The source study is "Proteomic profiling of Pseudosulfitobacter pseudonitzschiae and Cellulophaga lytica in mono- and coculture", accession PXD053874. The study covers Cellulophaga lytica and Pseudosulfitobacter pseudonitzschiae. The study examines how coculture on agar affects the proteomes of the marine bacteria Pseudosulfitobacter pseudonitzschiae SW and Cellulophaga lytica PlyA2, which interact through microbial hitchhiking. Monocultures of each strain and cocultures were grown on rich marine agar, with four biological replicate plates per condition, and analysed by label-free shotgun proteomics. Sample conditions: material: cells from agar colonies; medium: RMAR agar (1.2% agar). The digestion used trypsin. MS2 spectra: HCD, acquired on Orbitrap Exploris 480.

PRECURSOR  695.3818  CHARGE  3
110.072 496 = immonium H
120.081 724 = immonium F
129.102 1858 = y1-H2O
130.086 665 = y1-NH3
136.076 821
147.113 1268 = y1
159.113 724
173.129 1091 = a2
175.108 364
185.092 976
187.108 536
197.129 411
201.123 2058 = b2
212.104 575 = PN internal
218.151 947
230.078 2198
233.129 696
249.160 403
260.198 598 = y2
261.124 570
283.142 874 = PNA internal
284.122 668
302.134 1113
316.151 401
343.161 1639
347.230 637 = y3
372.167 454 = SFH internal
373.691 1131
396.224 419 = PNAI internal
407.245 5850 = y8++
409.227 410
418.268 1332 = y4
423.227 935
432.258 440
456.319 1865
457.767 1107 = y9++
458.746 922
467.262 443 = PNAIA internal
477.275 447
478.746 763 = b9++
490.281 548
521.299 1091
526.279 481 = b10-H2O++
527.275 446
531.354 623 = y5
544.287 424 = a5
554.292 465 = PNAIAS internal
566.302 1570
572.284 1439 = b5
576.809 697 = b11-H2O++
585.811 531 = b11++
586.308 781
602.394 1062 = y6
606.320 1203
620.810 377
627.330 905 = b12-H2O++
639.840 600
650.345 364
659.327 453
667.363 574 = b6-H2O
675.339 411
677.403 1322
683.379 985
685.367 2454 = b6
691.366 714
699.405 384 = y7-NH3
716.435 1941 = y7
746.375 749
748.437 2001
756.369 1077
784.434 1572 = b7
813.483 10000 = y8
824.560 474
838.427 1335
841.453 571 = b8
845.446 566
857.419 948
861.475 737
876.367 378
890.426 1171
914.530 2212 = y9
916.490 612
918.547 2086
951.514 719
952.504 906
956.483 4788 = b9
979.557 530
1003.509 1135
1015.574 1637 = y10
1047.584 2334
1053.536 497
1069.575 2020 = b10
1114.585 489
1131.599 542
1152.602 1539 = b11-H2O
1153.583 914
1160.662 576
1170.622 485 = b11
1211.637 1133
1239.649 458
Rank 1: VTSFHIVGDITTPNAIASLK
Probability correct: 90%
Also possible: none in contention
Monoisotopic mass: 2083.1314 Da
Bonds covered: 16 of 19
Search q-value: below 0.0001
Further peaks fit a co-eluting peptide: HIHMGVAVAVDEGLVVPVLK [z=3] - y4 456.319, b6 675.339, b7 746.375, y8 824.560, b8 845.446